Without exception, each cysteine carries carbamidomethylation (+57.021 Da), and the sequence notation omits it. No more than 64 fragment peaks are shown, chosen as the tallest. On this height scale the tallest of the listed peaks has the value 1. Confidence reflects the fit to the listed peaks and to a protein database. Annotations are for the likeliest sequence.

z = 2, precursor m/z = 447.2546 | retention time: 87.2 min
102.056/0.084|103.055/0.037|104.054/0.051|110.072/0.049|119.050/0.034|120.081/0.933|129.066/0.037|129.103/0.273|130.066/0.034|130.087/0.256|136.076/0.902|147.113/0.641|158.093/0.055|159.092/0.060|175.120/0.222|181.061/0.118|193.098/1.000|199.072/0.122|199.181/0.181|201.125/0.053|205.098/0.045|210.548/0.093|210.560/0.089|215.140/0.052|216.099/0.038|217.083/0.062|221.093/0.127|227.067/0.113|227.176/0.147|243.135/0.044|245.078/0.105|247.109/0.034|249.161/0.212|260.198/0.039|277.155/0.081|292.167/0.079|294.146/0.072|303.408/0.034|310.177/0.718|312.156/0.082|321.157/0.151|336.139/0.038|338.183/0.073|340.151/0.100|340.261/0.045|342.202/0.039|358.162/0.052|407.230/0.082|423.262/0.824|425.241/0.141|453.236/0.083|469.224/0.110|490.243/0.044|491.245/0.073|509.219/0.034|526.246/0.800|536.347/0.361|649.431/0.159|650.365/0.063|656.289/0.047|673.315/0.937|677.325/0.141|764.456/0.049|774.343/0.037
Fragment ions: y1+ +K = 147.113; y2+ +Y = 310.177; y3+ +L = 423.262; y4+ +I = 536.347; y5+ +L = 649.431; y6+ +D = 764.456; b2+ +ED = 245.078; b3+ +L = 358.162; y1-H2O+ = 129.103; y1-NH3+ = 130.087; y2-H2O+ = 292.167; b2-H2O+ = 227.067; b3-H2O+ = 340.151; b4-H2O+ = 453.236; a1+ = 102.056; a2+ = 217.083; int. LIL = 340.261; int. DLI = 342.202; imm. Y = 136.076
Sequence: EDLILYK
How sure: 0.99
Mods: none
Theoretical neutral mass: 892.4906 Da
Mass error: +4.5 ppm
Cleavages seen: 6 of 6
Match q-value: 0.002
Species: Drosophila melanogaster
Neutral mass: 892.495 Da

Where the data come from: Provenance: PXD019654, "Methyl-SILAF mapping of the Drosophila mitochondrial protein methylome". The sample was obtained from Drosophila melanogaster. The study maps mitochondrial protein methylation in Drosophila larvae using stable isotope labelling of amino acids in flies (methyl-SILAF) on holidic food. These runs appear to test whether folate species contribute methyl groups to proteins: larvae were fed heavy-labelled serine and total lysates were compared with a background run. The sample was digested using trypsin. MS/MS fragmentation: HCD.